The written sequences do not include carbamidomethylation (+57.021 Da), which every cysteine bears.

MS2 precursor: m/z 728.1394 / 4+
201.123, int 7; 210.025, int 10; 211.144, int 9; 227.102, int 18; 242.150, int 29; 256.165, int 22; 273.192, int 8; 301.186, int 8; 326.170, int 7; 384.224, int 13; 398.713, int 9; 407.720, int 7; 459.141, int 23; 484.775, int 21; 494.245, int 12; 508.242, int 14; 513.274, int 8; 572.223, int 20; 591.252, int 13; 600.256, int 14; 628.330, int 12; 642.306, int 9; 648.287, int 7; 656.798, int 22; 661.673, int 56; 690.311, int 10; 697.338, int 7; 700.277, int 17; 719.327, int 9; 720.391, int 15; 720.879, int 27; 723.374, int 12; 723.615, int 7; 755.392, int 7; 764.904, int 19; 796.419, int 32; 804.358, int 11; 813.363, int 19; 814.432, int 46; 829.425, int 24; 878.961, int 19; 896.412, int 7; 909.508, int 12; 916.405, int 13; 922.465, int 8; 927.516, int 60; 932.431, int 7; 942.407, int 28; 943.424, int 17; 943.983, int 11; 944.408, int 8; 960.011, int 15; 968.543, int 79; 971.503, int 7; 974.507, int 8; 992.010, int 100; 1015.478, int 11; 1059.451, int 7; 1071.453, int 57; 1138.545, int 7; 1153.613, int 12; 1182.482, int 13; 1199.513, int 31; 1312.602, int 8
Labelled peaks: 301.186 -> y3, 968.543 -> y9, 484.775 -> y9++, 764.904 -> y14++, 829.425 -> y15++, 878.961 -> y16++, 992.010 -> y18++, 661.673 -> y18+++, 628.330 -> b6, 814.432 -> b8, 407.720 -> b8++, 927.516 -> b9, 1153.613 -> b11, 971.503 -> b18++, 960.011 -> y18-CH4SO++, 796.419 -> b8-H2O, 398.713 -> b8-H2O++, 909.508 -> b9-H2O, 201.123 -> int. SL, 211.144 -> int. LP, 227.102 -> int. PE, 326.170 -> int. PEV
Putative IDs:
  LKGDVDVSLPEVEGEM(ox)KVPDVDIKGPK 90%
Formula: C127H213N31O44S
Precursor error: +6.2 ppm
Protein match: Neuroblast differentiation-associated protein AHNAK (AHNAK, Q09666)
Species: Homo sapiens
Observed mass: 2908.528 Da

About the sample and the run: Species sampled: Homo sapiens. Experimental condition: material: glioblastoma cell line cells. Frag. method: HCD.